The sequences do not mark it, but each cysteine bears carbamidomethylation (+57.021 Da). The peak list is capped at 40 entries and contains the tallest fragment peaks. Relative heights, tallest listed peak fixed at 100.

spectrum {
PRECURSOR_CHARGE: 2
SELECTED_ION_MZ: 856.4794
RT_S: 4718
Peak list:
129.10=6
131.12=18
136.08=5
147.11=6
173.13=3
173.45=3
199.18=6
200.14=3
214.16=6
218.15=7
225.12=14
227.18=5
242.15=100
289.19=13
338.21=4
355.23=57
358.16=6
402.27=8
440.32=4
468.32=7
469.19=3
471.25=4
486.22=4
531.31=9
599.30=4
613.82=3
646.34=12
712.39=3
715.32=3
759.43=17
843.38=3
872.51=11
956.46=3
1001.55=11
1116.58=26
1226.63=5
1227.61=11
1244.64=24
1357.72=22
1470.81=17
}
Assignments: y1 147.11, y2 218.15, y3 289.19, y4 402.27, y5 531.31, y6 646.34, y7 759.43, y8 872.51, y9 1001.55, y10 1116.58, y11 1244.64, y12 1357.72, y13 1470.81, b2 242.15, b3 355.23, b4 468.32, y1-H2O 129.10, y2-H2O 200.14, y11-H2O 1226.63, y11-NH3 1227.61, y11-H2O²⁺ 613.82, b2-NH3 225.12, b3-NH3 338.21, a2 214.16, a4 440.32, LL-CO internal 199.18, LL internal 227.18, DEI internal 358.16, DEIL internal 471.25, LQDE internal 486.22
Match: LQLLQDEILDEIAAK (0.99)
Mods: none
Molecular formula: C76H130N18O26
Theoretical neutral mass: 1710.9404 Da
Matched intensity: 90%
Bond coverage: 13 of 14
Taxon: Sulfurospirillum multivorans
Measured neutral mass: 1710.944 Da
Order not shown by the fragments: L1-Q2

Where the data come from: Organisms in this study: Sulfurospirillum multivorans and Sulfurospirillum cavolei NBRC 109482. Conditions of this sample: material: cells; extract: crude extract, short SDS gel cleanup. Enzyme: trypsin. Spectra were acquired by HCD fragmentation; the instrument was Orbitrap Fusion.